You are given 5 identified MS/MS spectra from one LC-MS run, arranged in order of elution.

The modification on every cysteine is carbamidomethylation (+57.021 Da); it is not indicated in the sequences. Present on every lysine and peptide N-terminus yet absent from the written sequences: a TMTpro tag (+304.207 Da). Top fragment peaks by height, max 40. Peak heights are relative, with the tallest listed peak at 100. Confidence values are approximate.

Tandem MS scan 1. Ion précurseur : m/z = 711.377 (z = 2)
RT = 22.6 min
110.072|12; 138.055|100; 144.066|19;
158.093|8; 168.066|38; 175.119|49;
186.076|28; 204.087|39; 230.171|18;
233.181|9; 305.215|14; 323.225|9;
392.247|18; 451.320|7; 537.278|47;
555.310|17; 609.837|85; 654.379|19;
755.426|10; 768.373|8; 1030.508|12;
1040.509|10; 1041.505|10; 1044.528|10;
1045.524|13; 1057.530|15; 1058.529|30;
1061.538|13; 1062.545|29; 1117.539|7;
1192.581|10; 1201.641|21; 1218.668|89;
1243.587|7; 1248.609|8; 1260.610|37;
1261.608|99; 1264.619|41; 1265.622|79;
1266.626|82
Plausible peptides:
* SYVTTSTR with O-linked sugar of composition HexNAc1 (+203.079 Da) (unlocalised) [0.90]
Ions assigned:
  138.055 HexNAc fragment
  144.066 HexNAc fragment
  158.093 y1-NH3
  168.066 HexNAc-2H2O
  175.119 y1
  186.076 HexNAc-H2O
  204.087 HexNAc
  305.215 tag ion
  392.247 b1
  555.310 b2
  609.837 Y0^2
  654.379 b3
  755.426 b4
  1218.668 Y0

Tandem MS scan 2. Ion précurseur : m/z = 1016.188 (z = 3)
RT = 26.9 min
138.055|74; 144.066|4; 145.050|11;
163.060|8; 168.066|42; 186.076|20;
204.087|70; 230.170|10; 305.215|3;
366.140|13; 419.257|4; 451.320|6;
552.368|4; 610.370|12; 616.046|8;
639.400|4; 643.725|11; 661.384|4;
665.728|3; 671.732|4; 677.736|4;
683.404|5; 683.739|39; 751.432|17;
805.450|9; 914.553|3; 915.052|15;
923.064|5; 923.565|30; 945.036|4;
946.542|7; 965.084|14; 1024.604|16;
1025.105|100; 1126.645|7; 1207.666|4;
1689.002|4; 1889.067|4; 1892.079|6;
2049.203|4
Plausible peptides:
* NLEKN[Glycan:HexNAc2Hex4Fuc1]STK [0.90]
Ions assigned:
  138.055 HexNAc fragment
  144.066 HexNAc fragment
  168.066 HexNAc-2H2O
  186.076 HexNAc-H2O
  204.087 HexNAc
  305.215 tag ion
  366.140 HexHexNAc
  419.257 b1
  451.320 y1
  552.368 y2
  616.046 Y0^3
  639.400 y3
  661.384 b3
  683.739 Y1^3
  751.432 Y2^3
  805.450 Y3^3
  923.565 Y0^2
  1025.105 Y1^2
  1126.645 Y2^2
  1207.666 Y3^2
  2049.203 Y1

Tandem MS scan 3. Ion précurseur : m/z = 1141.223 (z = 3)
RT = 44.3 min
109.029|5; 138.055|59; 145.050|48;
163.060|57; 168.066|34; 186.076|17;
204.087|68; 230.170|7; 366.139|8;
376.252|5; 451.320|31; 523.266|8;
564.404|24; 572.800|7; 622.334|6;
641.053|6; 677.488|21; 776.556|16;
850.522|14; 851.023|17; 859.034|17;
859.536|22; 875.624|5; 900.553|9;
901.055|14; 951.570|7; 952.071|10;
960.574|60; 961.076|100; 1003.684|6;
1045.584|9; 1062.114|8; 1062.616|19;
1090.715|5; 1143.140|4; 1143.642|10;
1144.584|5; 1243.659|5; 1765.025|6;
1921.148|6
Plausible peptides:
* AN[Glycan:HexNAc2Hex8]HSGAVVLLK via the M+2 peak [0.90]
Ions assigned:
  138.055 HexNAc fragment
  168.066 HexNAc-2H2O
  186.076 HexNAc-H2O
  204.087 HexNAc
  366.139 HexHexNAc
  376.252 b1
  451.320 y1
  564.404 y2
  677.488 y3
  776.556 y4
  859.034 Y0^2
  859.536 Y0^2+i
  875.624 y5
  960.574 Y1^2
  961.076 Y1^2+i
  1003.684 y7
  1062.114 Y2^2
  1062.616 Y2^2+i
  1090.715 y8
  1143.140 Y3^2
  1143.642 Y3^2+i

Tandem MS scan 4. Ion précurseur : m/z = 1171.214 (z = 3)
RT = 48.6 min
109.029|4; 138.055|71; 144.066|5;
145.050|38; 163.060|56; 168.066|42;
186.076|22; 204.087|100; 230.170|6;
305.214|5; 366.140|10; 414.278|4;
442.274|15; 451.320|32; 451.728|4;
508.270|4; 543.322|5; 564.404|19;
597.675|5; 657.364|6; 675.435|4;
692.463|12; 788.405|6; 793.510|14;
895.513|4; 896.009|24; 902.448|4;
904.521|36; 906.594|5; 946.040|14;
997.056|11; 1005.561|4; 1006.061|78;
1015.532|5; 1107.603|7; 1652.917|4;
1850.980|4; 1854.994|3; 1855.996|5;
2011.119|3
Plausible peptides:
* HTNMN[Glycan:HexNAc2Hex8]LTQLK via the M+1 peak [0.90]
Ions assigned:
  138.055 HexNAc fragment
  144.066 HexNAc fragment
  168.066 HexNAc-2H2O
  186.076 HexNAc-H2O
  204.087 HexNAc
  305.214 tag ion
  366.140 HexHexNAc
  414.278 a1
  442.274 b1
  451.320 y1
  451.728 b5^2
  508.270 b6^2
  543.322 b2
  564.404 y2
  657.364 b3
  675.435 y3-NH3
  692.463 y3
  788.405 b4
  793.510 y4
  902.448 b5
  904.521 Y0^2
  906.594 y5
  1006.061 Y1^2
  1015.532 b6
  1107.603 Y2^2
  2011.119 Y1

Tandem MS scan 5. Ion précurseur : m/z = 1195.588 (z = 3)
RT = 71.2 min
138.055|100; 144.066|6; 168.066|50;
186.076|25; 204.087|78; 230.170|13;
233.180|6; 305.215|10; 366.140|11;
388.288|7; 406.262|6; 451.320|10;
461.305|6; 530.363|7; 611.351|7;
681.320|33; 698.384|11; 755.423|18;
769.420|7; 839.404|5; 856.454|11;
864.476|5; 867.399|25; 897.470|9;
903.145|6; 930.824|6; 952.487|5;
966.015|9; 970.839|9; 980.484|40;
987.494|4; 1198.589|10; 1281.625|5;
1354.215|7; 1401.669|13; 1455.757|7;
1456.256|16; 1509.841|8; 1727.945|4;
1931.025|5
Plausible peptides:
* TCDWLPKPNMSASCK plus an N-glycan near 876 Da; its composition is open, taking the precursor as the M+1 isotope peak [0.90]
Ions assigned:
  138.055 HexNAc fragment
  144.066 HexNAc fragment
  168.066 HexNAc-2H2O
  186.076 HexNAc-H2O
  204.087 HexNAc
  305.215 tag ion
  366.140 HexHexNAc
  406.262 b1
  451.320 y1
  530.363 int. PK
  611.351 y2
  681.320 b3
  698.384 y3
  755.423 b7^2
  769.420 y4
  839.404 a4
  856.454 y5
  864.476 y10^2
  867.399 b4
  903.145 Y0^3
  952.487 a5
  970.839 Y1^3
  980.484 b5
  987.494 y6
  1198.589 y8
  1354.215 Y0^2
  1455.757 Y1^2
  1456.256 Y1^2+i
  1509.841 b7
  1727.945 y10

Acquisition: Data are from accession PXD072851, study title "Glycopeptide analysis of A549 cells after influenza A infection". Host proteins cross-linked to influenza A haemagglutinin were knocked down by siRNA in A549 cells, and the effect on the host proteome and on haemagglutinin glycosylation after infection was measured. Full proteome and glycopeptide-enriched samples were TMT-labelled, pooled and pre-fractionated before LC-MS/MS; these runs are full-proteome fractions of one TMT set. Cells lysed in strong lysis buffer, trypsin digestion, TMT labelling, glycopeptide enrichment with phenylboronic acid beads (glyco proteome), off-line pre-fractionation, nano-LC-MS/MS on Orbitrap (Q Exactive Plus / Exploris 480). Sample conditions: organism: Homo sapiens; influenza A virus; strain: A549; material: cells; fraction: F14. Protease for the digest: trypsin. Fragmentation was done with HCD.